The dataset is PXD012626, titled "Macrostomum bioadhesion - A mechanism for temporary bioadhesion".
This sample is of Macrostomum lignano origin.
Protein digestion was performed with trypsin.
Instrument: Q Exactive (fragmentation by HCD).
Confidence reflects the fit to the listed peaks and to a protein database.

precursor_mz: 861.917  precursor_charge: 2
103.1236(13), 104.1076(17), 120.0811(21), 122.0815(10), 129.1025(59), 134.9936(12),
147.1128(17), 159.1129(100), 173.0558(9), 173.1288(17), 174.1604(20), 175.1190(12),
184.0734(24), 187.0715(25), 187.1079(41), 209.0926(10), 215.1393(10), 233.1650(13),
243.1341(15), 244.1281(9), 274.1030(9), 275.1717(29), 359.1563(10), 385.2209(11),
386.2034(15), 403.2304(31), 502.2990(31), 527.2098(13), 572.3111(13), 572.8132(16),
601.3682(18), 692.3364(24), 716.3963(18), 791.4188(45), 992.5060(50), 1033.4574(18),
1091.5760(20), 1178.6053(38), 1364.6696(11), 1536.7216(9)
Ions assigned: y1 147.11; y3 275.17; y4 403.23; y5 502.30; y6 601.37; y7 716.40; y9 992.51; y10 1091.58; y11 1178.61; y13 1364.67; y15 1536.72; b2 187.11; b3 244.13; b4 359.16; y1-H2O 129.10; y4-H2O 385.22; y4-NH3 386.20; b6-H2O 527.21; a2 159.11; GD internal 173.06; GE internal 187.07; GES internal 274.10; F immonium 120.08
Candidate: SVGDGESVEFDVVQGAK (almost certain, 99%)
Mods: none; Elemental formula: C73H115N19O29; Calculated mass: 1721.8108 Da; Share of listed intensity explained: 67%; Bonds covered: 12 of 16; Neutral mass: 1721.819 Da